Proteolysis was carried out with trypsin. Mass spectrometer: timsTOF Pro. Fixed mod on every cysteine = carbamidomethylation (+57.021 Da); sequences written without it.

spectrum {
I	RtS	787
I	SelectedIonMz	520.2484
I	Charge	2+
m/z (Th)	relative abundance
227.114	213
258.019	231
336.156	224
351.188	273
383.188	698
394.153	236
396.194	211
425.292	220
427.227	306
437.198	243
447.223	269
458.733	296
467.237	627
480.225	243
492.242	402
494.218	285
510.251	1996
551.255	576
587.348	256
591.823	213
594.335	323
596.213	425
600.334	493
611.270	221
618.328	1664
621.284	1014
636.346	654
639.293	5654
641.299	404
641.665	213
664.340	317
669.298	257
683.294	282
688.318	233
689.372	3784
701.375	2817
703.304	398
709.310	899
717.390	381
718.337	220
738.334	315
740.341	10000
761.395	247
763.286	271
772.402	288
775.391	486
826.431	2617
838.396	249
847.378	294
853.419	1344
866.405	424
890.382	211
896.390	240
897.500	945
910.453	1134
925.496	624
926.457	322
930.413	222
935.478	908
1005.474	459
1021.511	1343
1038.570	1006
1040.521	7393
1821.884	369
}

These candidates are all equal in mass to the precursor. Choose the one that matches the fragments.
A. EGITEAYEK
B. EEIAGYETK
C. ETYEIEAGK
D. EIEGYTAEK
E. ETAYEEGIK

The answer is EGITEAYEK, option A.

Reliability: 0.99
Explained peaks:
m/z 740.341: y6
m/z 639.293: y5
m/z 510.251: y4
m/z 853.419: y7
m/z 910.453: y8
m/z 621.284: y5-H2O
m/z 383.188: b4-H2O
m/z 492.242: y4-H2O
m/z 447.223: y8-NH3++